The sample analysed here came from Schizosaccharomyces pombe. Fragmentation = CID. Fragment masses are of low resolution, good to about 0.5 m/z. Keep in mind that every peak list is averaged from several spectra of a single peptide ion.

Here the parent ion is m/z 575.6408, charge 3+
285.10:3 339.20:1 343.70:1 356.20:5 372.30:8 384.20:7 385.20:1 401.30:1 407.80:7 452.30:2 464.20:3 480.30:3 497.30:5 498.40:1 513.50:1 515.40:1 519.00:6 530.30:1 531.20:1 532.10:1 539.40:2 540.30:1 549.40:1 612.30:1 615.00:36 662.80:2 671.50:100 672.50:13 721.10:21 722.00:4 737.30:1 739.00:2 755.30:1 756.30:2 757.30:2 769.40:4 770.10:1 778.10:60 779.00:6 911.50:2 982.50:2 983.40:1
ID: GLNVLDWLAGERPER, probability 99%
Modifications: none; Formula: C76H121N23O23; Calculated mass: 1723.9006 Da; Species: Schizosaccharomyces pombe; Residues the ladder does not order: G1-L2, D6-W7, G10-R15
Matched peaks: b3 (285.10), a4 (356.20), y6 2+ (372.30), y7 2+ (407.80), y8 2+ (464.20), b5-NH3 (480.30), b5 (497.30), b5 13C (498.40), y13 3+ (519.00), y10 2+ (615.00), y11 2+ (671.50), y12 2+ (721.10), y13 2+ (778.10), b8 (911.50), b9 (982.50), b9 13C (983.40)